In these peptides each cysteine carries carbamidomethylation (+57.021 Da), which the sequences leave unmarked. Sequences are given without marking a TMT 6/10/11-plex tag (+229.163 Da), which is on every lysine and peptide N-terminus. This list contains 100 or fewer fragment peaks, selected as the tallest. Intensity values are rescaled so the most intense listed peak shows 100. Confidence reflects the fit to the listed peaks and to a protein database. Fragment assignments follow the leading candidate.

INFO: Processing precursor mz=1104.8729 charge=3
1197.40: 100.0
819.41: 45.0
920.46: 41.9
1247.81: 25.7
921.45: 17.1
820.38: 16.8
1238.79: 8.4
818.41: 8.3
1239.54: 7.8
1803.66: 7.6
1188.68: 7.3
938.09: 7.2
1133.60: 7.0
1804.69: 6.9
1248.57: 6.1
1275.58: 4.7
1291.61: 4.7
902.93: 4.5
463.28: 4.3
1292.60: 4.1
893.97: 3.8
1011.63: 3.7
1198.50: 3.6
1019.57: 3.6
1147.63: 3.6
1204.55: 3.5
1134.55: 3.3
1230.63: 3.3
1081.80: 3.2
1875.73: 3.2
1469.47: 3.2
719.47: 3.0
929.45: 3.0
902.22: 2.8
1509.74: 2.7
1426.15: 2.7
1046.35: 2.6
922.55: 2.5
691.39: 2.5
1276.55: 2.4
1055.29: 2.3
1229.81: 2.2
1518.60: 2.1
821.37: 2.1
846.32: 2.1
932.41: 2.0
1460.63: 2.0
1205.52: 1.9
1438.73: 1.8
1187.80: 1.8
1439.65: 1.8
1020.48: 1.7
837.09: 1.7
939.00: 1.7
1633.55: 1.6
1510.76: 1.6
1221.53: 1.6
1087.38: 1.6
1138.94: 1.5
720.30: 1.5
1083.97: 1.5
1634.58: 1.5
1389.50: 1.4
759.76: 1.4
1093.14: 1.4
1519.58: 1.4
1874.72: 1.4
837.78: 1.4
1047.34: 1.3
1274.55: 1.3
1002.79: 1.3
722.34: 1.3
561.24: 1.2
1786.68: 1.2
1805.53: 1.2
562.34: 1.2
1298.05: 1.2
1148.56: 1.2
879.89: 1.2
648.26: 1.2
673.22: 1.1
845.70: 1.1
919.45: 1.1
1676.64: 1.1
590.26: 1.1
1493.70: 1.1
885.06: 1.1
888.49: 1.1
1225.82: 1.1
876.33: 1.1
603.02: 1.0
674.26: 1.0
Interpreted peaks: 463.28 y2+ +SK, 819.41 y5+ +PCV, 920.46 y6+ +T, 1133.60 y8+ +NV, 1204.55 y9+ +A, 1291.61 y10+ +S, 1509.74 y12+ +AF, 719.47 b5+, 818.41 b6+ +V, 932.41 b7+ +N, 1275.58 b10+ +NTQ, 1518.60 b12+ +NE, 1803.66 b15+ +DGI, 938.09 b16++ +A, 1011.63 b17++ +F, 1197.40 b21++, 1247.81 b22++ +T, 1238.79 b22-H2O++, 691.39 a5+, 720.30 b5+ M+1, 820.38 y5+ M+1, 921.45 y6+ M+1, 1134.55 y8+ M+1, 1205.52 y9+ M+1, 1276.55 b10+ M+1, 1292.60 y10+ M+1, 1510.76 y12+ M+1, 1519.58 b12+ M+1, 1804.69 b15+ M+1
Peptide: SEDSAVNNTQNEDGIAFSANVTPCVSK
Estimated confidence: 0.99
Molecular formula: C132[13C]8H224N36[15N]2O52S
Explained intensity: 72%
Bonds covered: 13 of 26
Protein: Protein NPAT (NPAT, Q14207)
Measured neutral mass: 3311.597 Da
Stretches of unproven order: S1-A5, N8-Q10, N11-E12, D13-I15, N20-V21, P23-V25, S26-K27

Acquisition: Source organism: Homo sapiens. Experimental condition: run type: fraction series; strain: Jurkat; material: cells; health: T-cell acute lymphoblastic leukemia cell line; time: 4 hours; tmt channels: vehicle (DMSO) x3, ALV1 1 µM, ALV2 1 µM; fraction: 5. The proteins underwent trypsin digestion. Instrument: Orbitrap Fusion Lumos; fragmentation: CID. Expect fragment mass errors of up to 0.5 m/z.